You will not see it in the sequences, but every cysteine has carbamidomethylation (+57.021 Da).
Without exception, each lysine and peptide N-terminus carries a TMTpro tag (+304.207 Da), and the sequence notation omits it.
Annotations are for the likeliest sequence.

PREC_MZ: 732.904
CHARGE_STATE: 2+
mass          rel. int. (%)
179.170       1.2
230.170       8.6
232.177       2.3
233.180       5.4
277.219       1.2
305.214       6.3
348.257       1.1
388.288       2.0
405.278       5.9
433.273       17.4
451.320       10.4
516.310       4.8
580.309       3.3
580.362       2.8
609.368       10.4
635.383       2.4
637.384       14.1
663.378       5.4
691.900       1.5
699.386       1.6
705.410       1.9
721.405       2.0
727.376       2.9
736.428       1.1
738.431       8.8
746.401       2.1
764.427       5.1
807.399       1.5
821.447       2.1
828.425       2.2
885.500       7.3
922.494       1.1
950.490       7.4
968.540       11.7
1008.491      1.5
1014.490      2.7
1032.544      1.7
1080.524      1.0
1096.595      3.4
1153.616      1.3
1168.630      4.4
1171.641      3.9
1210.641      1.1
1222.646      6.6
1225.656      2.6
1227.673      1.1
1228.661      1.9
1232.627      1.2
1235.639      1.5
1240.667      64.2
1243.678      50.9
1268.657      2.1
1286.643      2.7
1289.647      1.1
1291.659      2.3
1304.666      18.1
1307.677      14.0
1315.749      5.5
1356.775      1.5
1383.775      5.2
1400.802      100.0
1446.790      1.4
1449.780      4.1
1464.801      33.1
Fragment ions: 451.320 = y1 +K, 580.362 = y2 +E, 637.384 = y3 +G, 738.431 = y4 +T, 885.500 = y5 +F, 1032.544 = y6 +M(+15.99), 433.273 = b1 +Q, 580.309 = b2 +M(+15.99), 727.376 = b3 +F, 828.425 = b4 +T, 1014.490 = b6 +GE, 721.405 = y4-NH3, 968.540 = y6-CH4SO, 516.310 = b2-CH4SO, 663.378 = b3-CH4SO, 764.427 = b4-CH4SO, 821.447 = b5-CH4SO, 950.490 = b6-CH4SO, 405.278 = a1, 699.386 = a3, 1464.801 = prec, 305.214 = whole tag
Sequence: QM(+15.99)FTGEK (confident, 99%)
Mods: oxidation on M2
Formula: C52[13C]14H107N11[15N]4O19S
Monoisotopic mass: 1463.7939 Da
Intensity explained: 31%
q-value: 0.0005

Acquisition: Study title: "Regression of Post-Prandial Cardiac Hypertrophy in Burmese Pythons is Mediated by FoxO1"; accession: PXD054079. The origin of the sample is Python bivittatus. The sample: material: heart ventricle tissue; mixed: pooled feeding timepoints (TMT multiplex). Digested with trypsin. Run on Q Exactive HF-X. These are deconvoluted peaks, so an ion of higher charge, the precursor included, can appear at its 1+ m/z.